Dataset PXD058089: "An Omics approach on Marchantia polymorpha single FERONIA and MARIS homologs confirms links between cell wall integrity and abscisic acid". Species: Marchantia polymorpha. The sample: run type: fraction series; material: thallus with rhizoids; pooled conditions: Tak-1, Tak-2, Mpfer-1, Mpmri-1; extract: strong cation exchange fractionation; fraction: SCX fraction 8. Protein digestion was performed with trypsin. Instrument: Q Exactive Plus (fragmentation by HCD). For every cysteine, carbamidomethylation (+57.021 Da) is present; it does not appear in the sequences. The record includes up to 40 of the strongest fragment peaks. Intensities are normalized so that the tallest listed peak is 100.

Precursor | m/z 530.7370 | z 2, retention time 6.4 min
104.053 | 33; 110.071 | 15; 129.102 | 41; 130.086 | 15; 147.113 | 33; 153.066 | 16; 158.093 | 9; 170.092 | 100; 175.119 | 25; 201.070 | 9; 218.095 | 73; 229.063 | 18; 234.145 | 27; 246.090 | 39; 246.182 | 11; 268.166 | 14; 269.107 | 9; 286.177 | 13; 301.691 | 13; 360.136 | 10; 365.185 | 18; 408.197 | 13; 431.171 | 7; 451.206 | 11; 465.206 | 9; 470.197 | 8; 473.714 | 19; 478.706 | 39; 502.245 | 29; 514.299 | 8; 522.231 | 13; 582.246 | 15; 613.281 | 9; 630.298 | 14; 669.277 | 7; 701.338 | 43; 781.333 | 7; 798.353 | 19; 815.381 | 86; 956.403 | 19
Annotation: y1 +K = 147.113, y2 +S = 234.145, y3 +M = 365.185, y4 +H = 502.245, y5 +Q = 630.298, y6 +A = 701.338, y7 +N = 815.381, y7^2 = 408.197, y8^2 +M = 473.714, b2 +NM = 246.090, b3 +N = 360.136, b4 +A = 431.171, y1-18 = 129.102, y1-17 = 130.086, y5-17 = 613.281, y7-17 = 798.353, y8-17^2 = 465.206, b2-17 = 229.063, a2 = 218.095, int. HM = 269.107, int. NAQH = 451.206, immonium M = 104.053, immonium H = 110.071
What it could be:
1. NMNAQHMSK: 0.99
Chemical formula: C41H69N15O14S2 | Monoisotopic mass: 1059.4590 Da | Precursor mass error: +0.4 ppm | Share of listed intensity explained: 64% | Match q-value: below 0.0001 | Organism: Marchantia polymorpha